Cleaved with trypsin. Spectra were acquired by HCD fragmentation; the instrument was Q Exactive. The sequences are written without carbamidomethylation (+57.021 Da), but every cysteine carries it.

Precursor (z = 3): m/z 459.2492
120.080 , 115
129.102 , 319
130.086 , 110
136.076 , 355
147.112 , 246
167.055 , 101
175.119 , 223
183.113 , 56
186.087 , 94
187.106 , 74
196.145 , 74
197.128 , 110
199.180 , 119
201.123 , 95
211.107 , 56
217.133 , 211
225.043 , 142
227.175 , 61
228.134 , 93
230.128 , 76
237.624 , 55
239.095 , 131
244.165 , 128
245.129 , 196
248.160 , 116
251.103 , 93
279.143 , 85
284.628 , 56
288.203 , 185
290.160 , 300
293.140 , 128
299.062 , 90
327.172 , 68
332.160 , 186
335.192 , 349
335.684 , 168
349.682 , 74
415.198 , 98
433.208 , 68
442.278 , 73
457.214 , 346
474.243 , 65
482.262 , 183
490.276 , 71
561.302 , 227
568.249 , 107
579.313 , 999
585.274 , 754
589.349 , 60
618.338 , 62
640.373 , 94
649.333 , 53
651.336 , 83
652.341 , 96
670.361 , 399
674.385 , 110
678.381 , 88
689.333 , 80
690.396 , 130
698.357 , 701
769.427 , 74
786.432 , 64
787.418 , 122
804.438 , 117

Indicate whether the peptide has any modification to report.
No, none.

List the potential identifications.
QRGDQLVPFSTK
Confidence in the match: firm
Alternatives: n/a

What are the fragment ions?
| m/z | ion |
|---|---|
| 147.112 | y1 |
| 248.160 | y2 |
| 335.192 | y3 |
| 482.262 | y4 |
| 579.313 | y5 |
| 290.160 | y5++ |
| 678.381 | y6 |
| 457.214 | b4 |
| 585.274 | b5 |
| 293.140 | b5++ |
| 698.357 | b6 |
| 349.682 | b6++ |
| 129.102 | y1-H2O |
| 130.086 | y1-NH3 |
| 561.302 | y5-H2O |
| 568.249 | b5-NH3 |
| 284.628 | b5-NH3++ |
| 670.361 | a6 |
| 197.128 | internal VP |
| 217.133 | internal PF-CO |
| 245.129 | internal PF |
| 332.160 | internal PFS |
| 433.208 | internal PFST |
| 120.080 | imm. F |

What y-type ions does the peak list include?
y1, y2, y3, y4, y5 and y6.

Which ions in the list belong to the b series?
b4, b5 and b6.

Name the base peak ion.
Ion y5 is the peak at m/z 579.313: the last 5 residues (PFSTK), charge 1+.

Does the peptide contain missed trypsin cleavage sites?
Missed cleavage count: 1; located after R2.